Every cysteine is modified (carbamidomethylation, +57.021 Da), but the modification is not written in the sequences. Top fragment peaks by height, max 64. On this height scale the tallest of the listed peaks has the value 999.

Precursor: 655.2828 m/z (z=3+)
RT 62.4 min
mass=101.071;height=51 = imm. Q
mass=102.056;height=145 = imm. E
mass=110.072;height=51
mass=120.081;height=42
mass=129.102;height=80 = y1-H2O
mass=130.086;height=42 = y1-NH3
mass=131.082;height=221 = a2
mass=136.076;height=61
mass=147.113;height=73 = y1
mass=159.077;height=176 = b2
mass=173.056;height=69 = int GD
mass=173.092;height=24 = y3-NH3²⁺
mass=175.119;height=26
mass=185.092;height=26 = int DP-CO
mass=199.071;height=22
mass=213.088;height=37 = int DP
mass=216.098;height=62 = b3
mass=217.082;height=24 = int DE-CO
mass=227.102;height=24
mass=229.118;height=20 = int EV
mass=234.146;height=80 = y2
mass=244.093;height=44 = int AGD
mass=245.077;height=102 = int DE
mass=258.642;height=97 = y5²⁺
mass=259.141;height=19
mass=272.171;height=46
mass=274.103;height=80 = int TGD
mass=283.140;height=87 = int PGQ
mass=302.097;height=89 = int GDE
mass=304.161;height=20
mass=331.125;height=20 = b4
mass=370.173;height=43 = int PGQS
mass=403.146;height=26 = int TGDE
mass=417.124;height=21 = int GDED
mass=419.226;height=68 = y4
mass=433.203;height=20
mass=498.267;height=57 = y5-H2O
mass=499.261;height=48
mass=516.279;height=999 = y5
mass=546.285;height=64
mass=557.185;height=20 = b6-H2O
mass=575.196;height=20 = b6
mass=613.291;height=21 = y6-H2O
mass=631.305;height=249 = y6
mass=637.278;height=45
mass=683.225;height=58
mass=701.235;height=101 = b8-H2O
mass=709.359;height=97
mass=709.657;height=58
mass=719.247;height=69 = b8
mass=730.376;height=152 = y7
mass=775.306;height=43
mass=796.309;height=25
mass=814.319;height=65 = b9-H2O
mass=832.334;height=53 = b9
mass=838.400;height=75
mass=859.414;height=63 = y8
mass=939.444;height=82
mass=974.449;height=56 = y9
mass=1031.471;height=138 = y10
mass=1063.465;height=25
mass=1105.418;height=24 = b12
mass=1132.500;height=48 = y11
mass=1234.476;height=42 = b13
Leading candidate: SAGDEDGSLTGDEVDPGQSK (firm)
PTMs: none | Mass error: -1.3 ppm | Intensity explained: 81% | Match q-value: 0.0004 | Order taken from the database: S1-A2, E5-D6, G7-S8, G17-Q18

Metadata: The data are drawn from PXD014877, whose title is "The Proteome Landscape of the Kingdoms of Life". A survey of the proteomes of about 100 taxonomically diverse organisms from all kingdoms of life (bacteria, archaea, protists, fungi, plants, animals), measured with one standardized workflow using a microstructured chromatography column. Eukaryotic digests were split into 8 high-pH reversed-phase fractions, while prokaryotes were measured as single runs. The data are used to compare proteome composition across species and to train peptide property prediction. Recorded for this sample: organism: Gallus gallus; fraction: high-pH fraction 7. Digestion was done with trypsin. For these measurements the instrument was Q Exactive and fragmentation was done by HCD.